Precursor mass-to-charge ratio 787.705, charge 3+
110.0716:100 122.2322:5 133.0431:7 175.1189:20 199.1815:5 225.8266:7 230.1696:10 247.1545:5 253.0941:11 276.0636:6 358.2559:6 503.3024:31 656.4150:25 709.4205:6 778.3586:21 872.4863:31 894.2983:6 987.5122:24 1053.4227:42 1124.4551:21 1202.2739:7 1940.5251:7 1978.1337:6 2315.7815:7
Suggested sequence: [TMT6plex]-SSVC[Carbamidomethyl]DC[Carbamidomethyl]DALHDSESPLLAR (prob. 90%)
Theoretical neutral mass: 2360.0940 Da
Explained intensity: 84%
Cleavages seen: 8 of 18
Protein match: NUAK family SNF1-like kinase 1 (NUAK1, O60285)
Order not fixed by the main ion series: S1-V3, C4-D5, C6-D7, L9-H10, S12-E13, S14-A18
Assignments:
imm H 110.0716
imm C(cam) 133.0431
y1 175.1189
tag ion 230.1696
int. HD 253.0941
int. C[Carbamidomethyl]D 276.0636
b3 503.3024
y6 656.4150
b5 778.3586
y8 872.4863
y9 987.5122
b7 1053.4227
b8 1124.4551

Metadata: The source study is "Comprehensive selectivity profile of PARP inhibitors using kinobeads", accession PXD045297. The sample under study is from Homo sapiens. Sample conditions: material: lysate mix of HEK293, K-562, HepG2 cells and placenta; method: kinobeads pull-down, TMT labelled. Cleavage enzyme: trypsin.